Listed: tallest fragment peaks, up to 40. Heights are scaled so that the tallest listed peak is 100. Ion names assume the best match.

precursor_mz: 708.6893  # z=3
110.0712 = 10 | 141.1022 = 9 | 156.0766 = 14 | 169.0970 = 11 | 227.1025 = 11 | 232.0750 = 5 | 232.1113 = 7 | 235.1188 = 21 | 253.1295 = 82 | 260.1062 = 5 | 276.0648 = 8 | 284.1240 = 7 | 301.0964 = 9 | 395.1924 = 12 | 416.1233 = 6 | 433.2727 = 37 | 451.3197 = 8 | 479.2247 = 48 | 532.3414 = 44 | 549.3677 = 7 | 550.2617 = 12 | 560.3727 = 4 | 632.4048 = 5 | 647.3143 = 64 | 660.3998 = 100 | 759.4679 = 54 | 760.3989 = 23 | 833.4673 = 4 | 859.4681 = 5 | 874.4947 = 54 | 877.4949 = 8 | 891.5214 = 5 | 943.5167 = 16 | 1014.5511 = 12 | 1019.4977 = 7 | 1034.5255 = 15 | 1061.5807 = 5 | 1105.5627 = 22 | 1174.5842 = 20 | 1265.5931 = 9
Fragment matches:
y1: 156.0766
y2: 253.1295
y4: 479.2247
y5: 550.2617
y6: 647.3143
y7: 760.3989
y8: 859.4681
y9: 1019.4977
b1: 433.2727
b2: 532.3414
b3: 660.3998
b4: 759.4679
b5: 874.4947
b6: 1034.5255
b7: 1105.5627
b8: 1265.5931
y2-H2O: 235.1188
a3: 632.4048
int. PA-CO: 141.1022
int. PA: 169.0970
int. PE: 227.1025
int. C[Carbamidomethyl]A: 232.0750
int. C[Carbamidomethyl]V-CO: 232.1113
int. C[Carbamidomethyl]V: 260.1062
int. DC[Carbamidomethyl]: 276.0648
int. PAPE: 395.1924
Imm-H: 110.0712
What it could be:
* [TMTpro]-QVQVDC[Carbamidomethyl]AC[Carbamidomethyl]VLPAPEPH (prob. 99%)
Theoretical neutral mass: 2123.0464 Da; Matched intensity: 86%; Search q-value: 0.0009; Protein's organism: Rattus norvegicus; Precursor neutral mass: 2123.046 Da; Peptide ends: one end was not made by the enzyme; Order taken from the database: P13-E14

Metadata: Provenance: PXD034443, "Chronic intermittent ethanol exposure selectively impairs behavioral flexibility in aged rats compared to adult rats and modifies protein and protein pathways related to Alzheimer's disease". The sample derives from Rattus norvegicus. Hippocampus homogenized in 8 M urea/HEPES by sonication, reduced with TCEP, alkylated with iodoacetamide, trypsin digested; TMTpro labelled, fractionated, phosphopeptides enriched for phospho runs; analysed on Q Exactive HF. Digestion enzyme: trypsin. Recorded on Q Exactive HF.